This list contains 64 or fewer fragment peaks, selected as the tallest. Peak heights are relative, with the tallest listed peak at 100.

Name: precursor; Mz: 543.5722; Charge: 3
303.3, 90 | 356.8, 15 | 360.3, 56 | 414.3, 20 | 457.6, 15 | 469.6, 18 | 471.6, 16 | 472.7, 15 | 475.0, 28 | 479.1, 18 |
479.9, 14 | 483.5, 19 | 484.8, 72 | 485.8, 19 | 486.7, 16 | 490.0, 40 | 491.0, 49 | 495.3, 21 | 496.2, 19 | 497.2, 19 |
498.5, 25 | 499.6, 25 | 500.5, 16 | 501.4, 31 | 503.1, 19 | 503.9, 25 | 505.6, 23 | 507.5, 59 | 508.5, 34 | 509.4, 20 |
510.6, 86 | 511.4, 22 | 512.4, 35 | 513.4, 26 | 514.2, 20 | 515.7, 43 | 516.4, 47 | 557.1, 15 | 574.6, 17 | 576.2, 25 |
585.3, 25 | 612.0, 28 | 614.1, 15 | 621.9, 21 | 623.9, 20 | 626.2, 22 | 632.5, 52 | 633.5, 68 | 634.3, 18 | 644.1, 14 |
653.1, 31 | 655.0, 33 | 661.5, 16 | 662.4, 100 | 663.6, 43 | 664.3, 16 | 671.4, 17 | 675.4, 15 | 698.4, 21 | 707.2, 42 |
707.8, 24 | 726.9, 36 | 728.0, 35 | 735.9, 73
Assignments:
303.3 → y2 +QR
633.5 → y5 +TGD(cam)
612.0 → y10²⁺
662.4 → y11²⁺ +T
735.9 → y12²⁺ +M(ox)
634.3 → y5+i
Sequences that fit:
- GTM(ox)TTTHSYTGD(cam)QR | leaning
- GTM(ox)TTTH(cam)SYTGDQR | doubtful
The fragments leave the site open.

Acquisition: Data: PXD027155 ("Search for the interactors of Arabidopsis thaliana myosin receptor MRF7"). The biological material was derived from Arabidopsis thaliana. Experimental condition: strain: Col-0; material: whole seedlings; genotype: wild type; treatment: GFP-Trap pull-down; time: 2 weeks; medium: half-strength MS agar; extract: GFP-Trap co-immunoprecipitate, in-gel trypsin digest. Protease used: trypsin. The instrument was LTQ Orbitrap Velos, and the fragmentation method was CID. Expect fragment mass errors of up to 0.5 m/z.